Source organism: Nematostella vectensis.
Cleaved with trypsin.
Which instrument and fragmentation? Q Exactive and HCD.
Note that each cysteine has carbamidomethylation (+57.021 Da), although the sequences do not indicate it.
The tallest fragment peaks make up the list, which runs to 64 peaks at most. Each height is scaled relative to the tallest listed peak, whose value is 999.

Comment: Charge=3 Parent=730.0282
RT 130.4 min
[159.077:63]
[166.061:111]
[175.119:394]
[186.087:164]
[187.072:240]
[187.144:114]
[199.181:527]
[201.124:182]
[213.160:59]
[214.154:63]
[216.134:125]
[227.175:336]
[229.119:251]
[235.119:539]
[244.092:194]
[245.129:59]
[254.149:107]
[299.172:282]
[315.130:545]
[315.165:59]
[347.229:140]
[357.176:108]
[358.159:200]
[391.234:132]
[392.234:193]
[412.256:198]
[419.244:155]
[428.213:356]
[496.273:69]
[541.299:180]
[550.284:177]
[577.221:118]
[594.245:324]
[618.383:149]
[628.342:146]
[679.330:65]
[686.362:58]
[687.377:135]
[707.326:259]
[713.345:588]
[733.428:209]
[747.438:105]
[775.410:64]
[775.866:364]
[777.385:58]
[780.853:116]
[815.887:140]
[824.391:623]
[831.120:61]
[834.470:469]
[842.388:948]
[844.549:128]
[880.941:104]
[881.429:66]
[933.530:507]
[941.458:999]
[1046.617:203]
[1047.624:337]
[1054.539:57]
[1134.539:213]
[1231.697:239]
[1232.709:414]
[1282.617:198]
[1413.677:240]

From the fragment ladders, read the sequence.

The precursor ion (m/z 730.0282, charge 3+) has a neutral mass of 2187.063 Da.

y ladder, starting at 19.018 for water plus a proton, read from the C-terminus:
y1 175.119: +156.101 = R
y3 419.244: +244.125 = a gap that could be F + P, or L/I + M
y4 550.284: +131.040 = M
y5 713.345: +163.061 = Y
y6 842.388: +129.043 = E
y7 941.458: +99.070 = V
y8 1054.539: +113.081 = L/I
y10 1282.617: +228.078 = a gap that could be M + P, or N + N
y11 1413.677: +131.060 = M
The last y ion falls 774.39 short of MH+, which corresponds to an unassigned stretch

b ladder (N-terminus first), start = proton (1.007):
b ion 187.072: +186.065 = a gap that could be W, or A + D, or E + G
b ion 315.130: +128.058 = Q
b ion 428.213: +113.083 = L/I
b ion 541.299: +113.086 = L/I
b ion 775.410: +234.111 = a gap that could be A + Y, or F + S, or H + P
b ion 1134.539: +359.129 = an unassigned stretch

That gives {186.065}QLL{234.111}M{228.078}LVEYM{244.125}R; these steps do not settle the rest. Mass does not tell L from I, so L stands for either.

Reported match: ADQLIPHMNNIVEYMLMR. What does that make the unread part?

AD accounts for the 186.065 gap (calc. 186.064).
PH accounts for the 234.111 gap (calc. 234.112).
NN accounts for the 228.078 gap (calc. 228.086).
LM accounts for the 244.125 gap (calc. 244.125).
The peptide's calculated mass is 2187.064 Da.

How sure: 0.99
Matched peaks: 175.119 -> y1, 419.244 -> y3, 550.284 -> y4, 713.345 -> y5, 357.176 -> y5++, 842.388 -> y6, 941.458 -> y7, 1054.539 -> y8, 1282.617 -> y10, 1413.677 -> y11, 707.326 -> y11++, 775.866 -> y12++, 824.391 -> y13++, 880.941 -> y14++, 187.072 -> b2, 315.130 -> b3, 428.213 -> b4, 541.299 -> b5, 775.410 -> b7, 1134.539 -> b10, 815.887 -> y13-NH3++, 159.077 -> a2, 199.181 -> int LI-CO, 201.124 -> int VE-CO, 213.160 -> int IV, 227.175 -> int LI, 229.119 -> int VE, 235.119 -> int PH, 244.092 -> int DQ, 594.245 -> int PHMNN